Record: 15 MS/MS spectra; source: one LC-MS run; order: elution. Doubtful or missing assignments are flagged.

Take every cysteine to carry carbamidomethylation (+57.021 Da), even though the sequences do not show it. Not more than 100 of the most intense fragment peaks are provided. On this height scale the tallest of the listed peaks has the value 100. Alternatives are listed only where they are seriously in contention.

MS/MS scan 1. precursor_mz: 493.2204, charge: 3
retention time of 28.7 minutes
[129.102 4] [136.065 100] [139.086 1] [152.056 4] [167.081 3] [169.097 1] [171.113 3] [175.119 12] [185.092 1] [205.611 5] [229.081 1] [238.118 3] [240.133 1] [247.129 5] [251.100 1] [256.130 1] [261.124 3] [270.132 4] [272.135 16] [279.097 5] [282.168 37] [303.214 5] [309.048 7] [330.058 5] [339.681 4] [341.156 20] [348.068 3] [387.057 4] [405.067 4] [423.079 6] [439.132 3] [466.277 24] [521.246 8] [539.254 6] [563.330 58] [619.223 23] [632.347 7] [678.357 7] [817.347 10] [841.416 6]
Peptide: RDS[+79.9663]PTYDPYKR
ID confidence: 99%
Calculated monoisotopic mass: 1476.6399 Da; Intensity explained: 58%; Bonds covered: 8 of 10; Species: Homo sapiens
Fragment assignments:
y1	175.12
int(YD-CO)	251.10
int(PY)	261.12
b5-H3PO4^2	270.13
b2	272.14
int(YD)	279.10
y4^2	282.17
y2	303.21
y5^2	339.68
b3-H3PO4	341.16
b3	439.13
y3	466.28
b5-H3PO4	539.25
y4	563.33
b5-H2O	619.22
y5	678.36
b7-H3PO4	817.35
y6	841.42

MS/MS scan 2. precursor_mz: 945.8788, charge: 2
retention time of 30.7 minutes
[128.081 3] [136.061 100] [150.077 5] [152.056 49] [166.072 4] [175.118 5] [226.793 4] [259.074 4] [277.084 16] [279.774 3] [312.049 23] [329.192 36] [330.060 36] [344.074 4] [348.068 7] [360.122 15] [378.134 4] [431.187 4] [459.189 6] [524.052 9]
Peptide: M[+15.9949]ETVSNASSSSNPSS[+79.9663]PGR
ID confidence: 40%
Runners-up: M[+15.9949]ETVSNASSSS[+79.9663]NPSSPGR 5%
Positional isomers that this scan does not fully resolve.
Fragment assignments (first sequence):
y1	175.12
b2-H2O	259.07
b2	277.08
y3	329.19
b3-H2O	360.12
b3	378.13
b4-H2O	459.19

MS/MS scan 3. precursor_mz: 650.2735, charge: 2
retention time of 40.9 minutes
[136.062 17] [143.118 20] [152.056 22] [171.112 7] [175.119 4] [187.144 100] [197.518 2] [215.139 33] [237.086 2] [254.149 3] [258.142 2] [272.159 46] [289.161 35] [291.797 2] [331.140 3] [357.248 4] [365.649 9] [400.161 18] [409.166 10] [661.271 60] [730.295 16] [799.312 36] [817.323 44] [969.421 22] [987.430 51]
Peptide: TLGLSS[+79.9663]PCDNR
ID confidence: 99%
Calculated monoisotopic mass: 1298.5326 Da; Intensity explained: 78%; Bonds covered: 5 of 10; Species: Homo sapiens
Fragment assignments:
int(LG-CO)	143.12
int(LG)	171.11
y1	175.12
a2	187.14
b2	215.14
b3-H2O	254.15
int(GLS)	258.14
b3	272.16
y2	289.16
y5^2	331.14
y6-H3PO4^2	365.65
y7-H3PO4^2	409.17
y5	661.27
y6-H3PO4	730.30
y7-H3PO4	817.32
y9-H3PO4	987.43

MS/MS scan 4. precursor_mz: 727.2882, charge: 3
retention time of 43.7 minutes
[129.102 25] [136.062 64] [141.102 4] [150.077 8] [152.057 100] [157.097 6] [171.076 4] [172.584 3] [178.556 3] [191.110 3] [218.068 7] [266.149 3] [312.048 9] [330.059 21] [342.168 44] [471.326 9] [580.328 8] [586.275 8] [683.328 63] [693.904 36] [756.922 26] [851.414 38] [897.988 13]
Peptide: SEDEDSLEEAGS[+79.9663]PAPGPCPR
ID confidence: 50%
Runners-up: S[+79.9663]EDEDSLEEAGSPAPGPCPR 5%
Positional isomers that this scan does not fully resolve.
Fragment assignments (first sequence):
int(PAP)	266.15
y6^2	342.17
y5	586.28
y6	683.33
y8	851.41

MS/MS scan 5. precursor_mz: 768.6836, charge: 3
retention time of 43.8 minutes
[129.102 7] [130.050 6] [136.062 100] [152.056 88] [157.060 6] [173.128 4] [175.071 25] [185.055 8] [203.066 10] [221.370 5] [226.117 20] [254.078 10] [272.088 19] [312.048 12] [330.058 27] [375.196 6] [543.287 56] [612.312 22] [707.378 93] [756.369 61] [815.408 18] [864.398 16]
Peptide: DSSSSLTDPQVSYVKS[+79.9663]PAAER
ID confidence: 85%
Calculated monoisotopic mass: 2303.0319 Da; Intensity explained: 57%; Bonds covered: 5 of 20; Species: Homo sapiens
Fragment assignments:
a2	175.07
b2-H2O	185.06
b2	203.07
int(PQ)	226.12
b3-H2O	272.09
y3	375.20
y5	543.29
y6-H3PO4	612.31
y13-H3PO4^2	707.38
y13^2	756.37
y15-H3PO4^2	815.41
y15^2	864.40

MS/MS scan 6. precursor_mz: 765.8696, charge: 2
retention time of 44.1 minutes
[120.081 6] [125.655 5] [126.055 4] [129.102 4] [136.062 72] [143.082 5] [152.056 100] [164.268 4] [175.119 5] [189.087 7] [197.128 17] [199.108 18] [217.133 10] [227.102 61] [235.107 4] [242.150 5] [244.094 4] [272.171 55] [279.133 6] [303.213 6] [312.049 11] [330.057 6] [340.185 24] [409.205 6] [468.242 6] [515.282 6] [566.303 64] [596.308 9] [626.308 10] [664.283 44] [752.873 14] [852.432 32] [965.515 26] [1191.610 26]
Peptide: AAVPELSAQPAGS[+79.9663]PR
ID confidence: 99%
Calculated monoisotopic mass: 1529.7239 Da; Intensity explained: 58%; Bonds covered: 6 of 14; Species: Homo sapiens
Fragment assignments:
b2	143.08
y1	175.12
int(VP)	197.13
int(PE-CO)	199.11
int(PE)	227.10
b3	242.15
y2	272.17
int(PEL)	340.19
b5	468.24
y6-H3PO4	566.30
y12-H3PO4^2	596.31
y6	664.28
y9-H3PO4	852.43
y10-H3PO4	965.52
y12-H3PO4	1191.61

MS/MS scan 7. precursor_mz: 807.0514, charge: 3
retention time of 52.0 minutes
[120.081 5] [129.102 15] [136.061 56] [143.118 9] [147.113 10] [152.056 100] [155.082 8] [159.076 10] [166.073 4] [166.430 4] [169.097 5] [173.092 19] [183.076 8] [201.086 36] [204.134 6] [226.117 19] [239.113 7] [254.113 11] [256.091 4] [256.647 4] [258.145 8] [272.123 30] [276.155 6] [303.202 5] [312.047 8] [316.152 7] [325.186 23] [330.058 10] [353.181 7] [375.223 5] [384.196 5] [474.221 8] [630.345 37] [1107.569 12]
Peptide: EAAVSASDILQESAIHS[+79.9663]PGTVEK
ID confidence: 80%
Runners-up: EAAVSASDILQES[+79.9663]AIHSPGTVEK 5%
Positional isomers that this scan does not fully resolve.
Species: Homo sapiens
Fragment assignments (first sequence):
y1-H2O	129.10
y1	147.11
a2	173.09
b2-H2O	183.08
b2	201.09
b3-H2O	254.11
y2-H2O	258.15
b3	272.12
y2	276.16
int(SDI)	316.15
b4-H2O	353.18
y3	375.22
y6	630.35
y11-H3PO4	1107.57

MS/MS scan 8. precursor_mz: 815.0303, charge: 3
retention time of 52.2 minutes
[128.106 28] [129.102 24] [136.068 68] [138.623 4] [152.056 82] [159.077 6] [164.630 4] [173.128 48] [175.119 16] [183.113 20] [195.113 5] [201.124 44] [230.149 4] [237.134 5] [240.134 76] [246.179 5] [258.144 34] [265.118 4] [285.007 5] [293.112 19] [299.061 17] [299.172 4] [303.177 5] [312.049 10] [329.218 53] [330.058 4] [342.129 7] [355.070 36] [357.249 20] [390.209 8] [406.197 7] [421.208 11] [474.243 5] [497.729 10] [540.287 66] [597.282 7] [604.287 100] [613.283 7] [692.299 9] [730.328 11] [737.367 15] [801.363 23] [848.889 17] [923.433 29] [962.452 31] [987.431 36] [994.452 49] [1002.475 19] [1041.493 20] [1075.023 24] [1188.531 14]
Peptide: VTGVYELSLCHVADAGS[+79.9663]PGM[+15.9949]QR
ID confidence: 90%
Calculated monoisotopic mass: 2442.0709 Da; Intensity explained: 44%; Bonds covered: 5 of 21; Species: Homo sapiens
Fragment assignments:
a2	173.13
y1	175.12
b2-H2O	183.11
b2	201.12
a3	230.15
b3-H2O	240.13
b3	258.14
y2	303.18
int(YEL)	406.20
int(TGVY)	421.21
y5-CH4SO	540.29
y5	604.29
y13-H3PO4^2	692.30
y7-H3PO4	730.33
y8-H3PO4	801.36
y10-H3PO4	987.43

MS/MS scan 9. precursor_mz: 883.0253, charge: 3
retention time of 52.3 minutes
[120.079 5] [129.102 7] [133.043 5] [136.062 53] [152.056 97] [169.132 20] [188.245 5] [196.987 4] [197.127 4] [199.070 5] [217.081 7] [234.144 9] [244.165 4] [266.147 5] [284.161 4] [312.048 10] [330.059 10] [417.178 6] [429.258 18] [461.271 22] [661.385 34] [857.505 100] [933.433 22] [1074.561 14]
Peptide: SDIS[+79.9663]DQEEDEESEGCPVSINLSK
ID confidence: 20%
Runners-up: S[+79.9663]DISDQEEDEESEGCPVSINLSK 20%; SDISDQEEDEES[+79.9663]EGCPVSINLSK 15%
Positional isomers that this scan does not fully resolve.
Fragment assignments (first sequence):
y1-H2O	129.10
imm C(cam)	133.04
int(PV-CO)	169.13
int(PV)	197.13
int(ES-H2O)	199.07
int(ES)	217.08
y2	234.14
int(PVS-H2O)	266.15
int(PVS)	284.16
y8^2	429.26
y4	461.27
y6	661.39
y8	857.51
y10	1074.56

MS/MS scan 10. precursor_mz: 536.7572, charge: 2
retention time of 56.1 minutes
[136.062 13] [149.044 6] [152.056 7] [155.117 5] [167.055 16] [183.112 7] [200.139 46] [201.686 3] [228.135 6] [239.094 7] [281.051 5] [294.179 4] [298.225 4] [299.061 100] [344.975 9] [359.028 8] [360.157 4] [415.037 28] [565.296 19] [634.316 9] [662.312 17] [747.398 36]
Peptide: NLLS[+79.9663]PSSFK
ID confidence: 99%
Calculated monoisotopic mass: 1071.5002 Da; Intensity explained: 33%; Bonds covered: 3 of 8; Species: Homo sapiens
Fragment assignments:
a2	200.14
b2	228.14
y2	294.18
y5	565.30
y6-H3PO4	634.32
y7-H3PO4	747.40

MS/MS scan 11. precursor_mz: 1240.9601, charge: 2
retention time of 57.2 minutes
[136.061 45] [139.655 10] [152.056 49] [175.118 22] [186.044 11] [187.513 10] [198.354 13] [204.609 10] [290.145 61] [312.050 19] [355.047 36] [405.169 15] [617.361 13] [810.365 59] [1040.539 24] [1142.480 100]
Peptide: KNTFTAWS[+79.9663]DEES[+79.9663]DYEIDDR
ID confidence: 20%
Runners-up: KNTFT[+79.9663]AWS[+79.9663]DEESDYEIDDR 10%; KNTFT[+79.9663]AWSDEES[+79.9663]DYEIDDR 10%; KNT[+79.9663]FTAWS[+79.9663]DEESDYEIDDR 5%
Positional isomers that this scan does not fully resolve.
Fragment assignments (first sequence):
y1	175.12
y2	290.15
y3	405.17
y6	810.37

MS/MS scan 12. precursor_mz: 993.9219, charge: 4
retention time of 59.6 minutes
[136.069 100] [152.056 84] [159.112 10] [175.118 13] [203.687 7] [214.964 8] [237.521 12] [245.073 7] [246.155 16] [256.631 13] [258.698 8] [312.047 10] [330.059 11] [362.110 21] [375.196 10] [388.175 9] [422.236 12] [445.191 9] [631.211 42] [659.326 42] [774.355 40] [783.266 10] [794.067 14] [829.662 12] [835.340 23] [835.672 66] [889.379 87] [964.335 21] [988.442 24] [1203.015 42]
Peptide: AGPTLTDENGDDLGLPPS[+79.9663]PGDTSYYQDQVDDFHEAR
ID confidence: 50%
Runners-up: AGPTLTDENGDDLGLPPSPGDTS[+79.9663]YYQDQVDDFHEAR 10%; AGPT[+79.9663]LTDENGDDLGLPPSPGDTSYYQDQVDDFHEAR 5%; AGPTLTDENGDDLGLPPSPGDT[+79.9663]SYYQDQVDDFHEAR 5%
Positional isomers that this scan does not fully resolve.
Fragment assignments (first sequence):
y1	175.12
y2	246.16
y4^2	256.63
int(PPS[+79.9663])	362.11
y3	375.20
b5-H2O	422.24
y7^2	445.19
int(PPS[+79.9663]PGD)	631.21
y5	659.33
y6	774.36
y21^3	835.34
y21^3 iso1	835.67
y7	889.38
y8	988.44

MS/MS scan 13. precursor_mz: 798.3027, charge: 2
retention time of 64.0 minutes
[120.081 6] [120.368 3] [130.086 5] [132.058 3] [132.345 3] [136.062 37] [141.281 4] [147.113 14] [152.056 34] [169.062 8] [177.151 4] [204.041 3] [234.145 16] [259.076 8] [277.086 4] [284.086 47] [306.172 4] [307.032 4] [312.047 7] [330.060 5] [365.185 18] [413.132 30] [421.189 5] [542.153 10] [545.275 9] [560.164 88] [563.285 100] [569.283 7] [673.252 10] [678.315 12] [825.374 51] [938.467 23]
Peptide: [+42.0106]-S[+79.9663]GDEM[+15.9949]IFDPTMSK
ID confidence: 99%
Calculated monoisotopic mass: 1594.5932 Da; Intensity explained: 77%; Bonds covered: 7 of 12; Species: Homo sapiens
Fragment assignments:
imm F	120.08
y1-NH3	130.09
y1	147.11
b2-H3PO4	169.06
y2	234.15
int(EM[+15.9949]-H2O)	259.08
int(EM[+15.9949])	277.09
b3-H3PO4	284.09
y3	365.19
b4-H3PO4	413.13
y5-H2O	545.28
b5-H3PO4	560.16
y5	563.29
b6-H3PO4	673.25
y6	678.32
y7	825.37
y8	938.47

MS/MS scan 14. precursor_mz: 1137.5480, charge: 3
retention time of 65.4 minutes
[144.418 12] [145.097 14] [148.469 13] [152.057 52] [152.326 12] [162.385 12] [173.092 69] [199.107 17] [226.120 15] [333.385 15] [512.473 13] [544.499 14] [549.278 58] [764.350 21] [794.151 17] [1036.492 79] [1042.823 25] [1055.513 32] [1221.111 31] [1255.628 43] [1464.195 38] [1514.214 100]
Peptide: TALPTSGSSAGELELLAGEVPARS[+79.9663]PGAFDMSGVR
ID confidence: 60%
Fragment assignments:
a2	145.10
b2	173.09
int(PT)	199.11
int(PGA)	226.12
y5	549.28
y14^2	764.35
y10	1036.49
y20^2	1055.51
y29^2	1464.20

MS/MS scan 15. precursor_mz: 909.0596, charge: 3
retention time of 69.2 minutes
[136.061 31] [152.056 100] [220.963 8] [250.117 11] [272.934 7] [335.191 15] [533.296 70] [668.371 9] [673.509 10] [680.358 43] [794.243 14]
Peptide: NYSEVIEVDES[+79.9663]DVEEDIFPTTSK
ID confidence: 20%
Runners-up: NYS[+79.9663]EVIEVDESDVEEDIFPTTSK 20%; NY[+79.9663]SEVIEVDESDVEEDIFPTTSK 15%
Positional isomers that this scan does not fully resolve.
Fragment assignments (first sequence):
a2	250.12
y3	335.19
y5	533.30
y6	680.36

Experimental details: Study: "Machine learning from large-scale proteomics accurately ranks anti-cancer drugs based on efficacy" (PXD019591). Sample: Homo sapiens. Sample conditions: material: cancer cell line. Digest: trypsin. Spectra were acquired on Q Exactive Plus.